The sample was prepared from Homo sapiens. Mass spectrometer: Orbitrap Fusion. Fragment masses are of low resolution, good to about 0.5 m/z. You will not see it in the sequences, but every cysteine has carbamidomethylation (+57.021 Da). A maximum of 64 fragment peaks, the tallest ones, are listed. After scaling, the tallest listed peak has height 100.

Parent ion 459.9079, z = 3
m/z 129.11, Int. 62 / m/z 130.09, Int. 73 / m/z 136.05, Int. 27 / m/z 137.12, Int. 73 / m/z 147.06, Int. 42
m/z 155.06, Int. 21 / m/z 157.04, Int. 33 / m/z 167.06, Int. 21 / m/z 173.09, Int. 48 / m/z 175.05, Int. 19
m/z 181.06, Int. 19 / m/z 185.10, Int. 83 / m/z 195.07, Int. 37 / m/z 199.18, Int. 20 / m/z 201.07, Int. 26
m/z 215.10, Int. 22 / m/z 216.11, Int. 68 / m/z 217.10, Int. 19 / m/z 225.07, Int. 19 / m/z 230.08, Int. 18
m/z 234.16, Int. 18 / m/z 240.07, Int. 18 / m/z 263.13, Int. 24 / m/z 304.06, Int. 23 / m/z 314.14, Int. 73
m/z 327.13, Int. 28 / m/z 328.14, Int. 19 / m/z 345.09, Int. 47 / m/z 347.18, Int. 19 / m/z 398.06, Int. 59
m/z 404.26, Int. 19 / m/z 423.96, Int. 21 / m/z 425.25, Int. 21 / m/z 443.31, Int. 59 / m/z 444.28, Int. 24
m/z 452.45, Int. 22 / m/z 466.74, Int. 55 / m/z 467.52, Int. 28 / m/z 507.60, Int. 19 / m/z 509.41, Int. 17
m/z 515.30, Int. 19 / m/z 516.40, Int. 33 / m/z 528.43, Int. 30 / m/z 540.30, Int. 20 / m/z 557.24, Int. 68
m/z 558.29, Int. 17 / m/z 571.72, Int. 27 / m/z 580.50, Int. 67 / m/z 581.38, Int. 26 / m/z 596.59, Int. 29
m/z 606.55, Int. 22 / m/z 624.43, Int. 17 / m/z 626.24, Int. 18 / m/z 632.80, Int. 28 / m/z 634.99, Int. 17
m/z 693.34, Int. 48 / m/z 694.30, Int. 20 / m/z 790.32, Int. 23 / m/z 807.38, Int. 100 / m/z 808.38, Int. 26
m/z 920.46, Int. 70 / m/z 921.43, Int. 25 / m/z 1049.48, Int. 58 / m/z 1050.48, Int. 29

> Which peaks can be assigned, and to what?
y1-H2O (167.06); a2 (173.09); y1 (185.10); b2 (201.07); y2 (314.14); y5++ (347.18); y6++ (404.26); y3 (443.31); y3 iso1 (444.28); y4 (557.24); y4 iso1 (558.29); y10++ (632.80); y5 (693.34); y5 iso1 (694.30); y6-NH3 (790.32); y6 (807.38); y6 iso1 (808.38); y7 (920.46); y7 iso1 (921.43); y8 (1049.48); y8 iso1 (1050.48)

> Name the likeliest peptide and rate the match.
  LSQEINK(+8.01)NEER(+10.01) [confident, 99%]

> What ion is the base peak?
The ion y6 gives the peak at m/z 807.38; it corresponds to the last 6 residues (NKNEER), charge 1+.

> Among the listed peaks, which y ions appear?
y1, y2, y3, y4, y5, y6, y7, y8 and y10.

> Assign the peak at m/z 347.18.
mz=347.18; ion=y5++; description=the last 5 residues (KNEER), charge 2+

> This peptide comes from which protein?
Lymphocyte cytosolic protein 2 (LCP2, Q13094), residues 68 to 78.